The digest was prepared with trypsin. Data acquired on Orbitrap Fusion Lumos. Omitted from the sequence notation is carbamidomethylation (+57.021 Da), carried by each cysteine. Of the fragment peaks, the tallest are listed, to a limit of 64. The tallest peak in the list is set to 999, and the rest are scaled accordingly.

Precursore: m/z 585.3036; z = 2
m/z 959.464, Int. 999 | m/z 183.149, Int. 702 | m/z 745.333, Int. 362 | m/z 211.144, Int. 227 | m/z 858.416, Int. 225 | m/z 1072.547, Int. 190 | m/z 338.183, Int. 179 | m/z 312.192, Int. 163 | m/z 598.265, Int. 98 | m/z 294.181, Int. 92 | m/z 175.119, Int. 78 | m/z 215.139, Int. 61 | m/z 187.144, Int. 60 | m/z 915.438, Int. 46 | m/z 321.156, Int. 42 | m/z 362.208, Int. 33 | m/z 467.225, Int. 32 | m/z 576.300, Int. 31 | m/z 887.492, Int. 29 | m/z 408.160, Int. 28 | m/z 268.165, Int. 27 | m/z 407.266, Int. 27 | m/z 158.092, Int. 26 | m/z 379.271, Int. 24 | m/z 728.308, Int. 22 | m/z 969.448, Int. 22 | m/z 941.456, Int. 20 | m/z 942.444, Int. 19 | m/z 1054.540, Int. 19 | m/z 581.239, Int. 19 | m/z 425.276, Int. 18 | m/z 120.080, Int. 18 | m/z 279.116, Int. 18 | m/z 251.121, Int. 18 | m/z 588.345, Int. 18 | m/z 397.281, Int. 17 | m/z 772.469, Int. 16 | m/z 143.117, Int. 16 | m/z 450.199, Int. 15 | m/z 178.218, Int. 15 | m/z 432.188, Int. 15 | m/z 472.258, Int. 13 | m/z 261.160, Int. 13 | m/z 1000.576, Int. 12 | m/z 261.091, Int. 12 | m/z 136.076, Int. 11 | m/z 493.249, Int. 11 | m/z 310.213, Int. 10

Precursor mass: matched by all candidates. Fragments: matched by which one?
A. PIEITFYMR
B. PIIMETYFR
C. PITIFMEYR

C, PITIFMEYR. b and y ions with a match: 4 for A, 4 for B and 11 for C.

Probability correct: 99%
Ion assignments:
120.08  immonium F
136.08  immonium Y
158.09  y1-NH3
175.12  y1
183.15  a2
187.14  int. IT-CO
211.14  b2
215.14  int. IT
251.12  int. FM-CO
261.09  int. ME
261.16  int. IF
279.12  int. FM
294.18  b3-H2O
312.19  b3
321.16  y2-NH3
338.18  y2
362.21  int. TIF
397.28  a4
407.27  b4-H2O
408.16  int. FME
425.28  b4
450.20  y3-NH3
467.23  y3
493.25  int. TIFM
576.30  parent-H2O^2+
581.24  y4-NH3
598.27  y4
728.31  y5-NH3
745.33  y5
858.42  y6
941.46  y7-H2O
942.44  y7-NH3
959.46  y7
1054.54  y8-H2O
1072.55  y8